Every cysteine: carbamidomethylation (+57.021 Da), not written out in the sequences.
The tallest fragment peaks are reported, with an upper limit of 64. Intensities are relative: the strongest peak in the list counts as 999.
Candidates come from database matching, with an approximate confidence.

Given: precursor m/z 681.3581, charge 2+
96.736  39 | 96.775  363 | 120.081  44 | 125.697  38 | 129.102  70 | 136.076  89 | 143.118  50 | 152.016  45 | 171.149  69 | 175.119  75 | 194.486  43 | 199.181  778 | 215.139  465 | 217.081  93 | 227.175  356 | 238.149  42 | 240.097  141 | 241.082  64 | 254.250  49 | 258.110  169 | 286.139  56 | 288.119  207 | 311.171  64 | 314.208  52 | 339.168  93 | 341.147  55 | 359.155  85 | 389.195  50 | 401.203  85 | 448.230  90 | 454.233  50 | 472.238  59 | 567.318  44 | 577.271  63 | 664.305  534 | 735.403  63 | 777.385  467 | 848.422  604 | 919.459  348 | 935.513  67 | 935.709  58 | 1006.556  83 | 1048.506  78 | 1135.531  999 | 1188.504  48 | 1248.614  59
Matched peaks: y1+ at 175.119 | a2+ at 199.181 | int SE at 217.081 | b2+ at 227.175 | int SEA at 288.119 | b3+ at 314.208 | int SEAA at 359.155 | y6++ at 389.195 | int LSEA at 401.203 | y3+ at 448.230 | b6-H2O+ at 567.318 | y4+ at 577.271 | y5+ at 664.305 | y6+ at 777.385 | y7+ at 848.422 | y8+ at 919.459 | y9+ at 1048.506 | y10+ at 1135.531 | y11+ at 1248.614
Best match: ILSEAALSESWR (99%)
Mods: none; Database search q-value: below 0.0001; Order not shown by the fragments: S10-W11

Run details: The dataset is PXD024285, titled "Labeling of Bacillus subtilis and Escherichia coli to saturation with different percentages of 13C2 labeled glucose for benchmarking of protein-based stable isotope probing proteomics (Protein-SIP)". Species in the dataset: Escherichia coli and Bacillus subtilis subsp. subtilis 6051-HGW. Sample conditions: strain: ATCC 6051; material: cells; medium: Bacillus minimal medium with glucose; treatment: glucose-2-13C labeling; dose: 0% 13C2 glucose (natural abundance). Protease used: trypsin. The instrument was Q Exactive Plus, and the fragmentation method was HCD.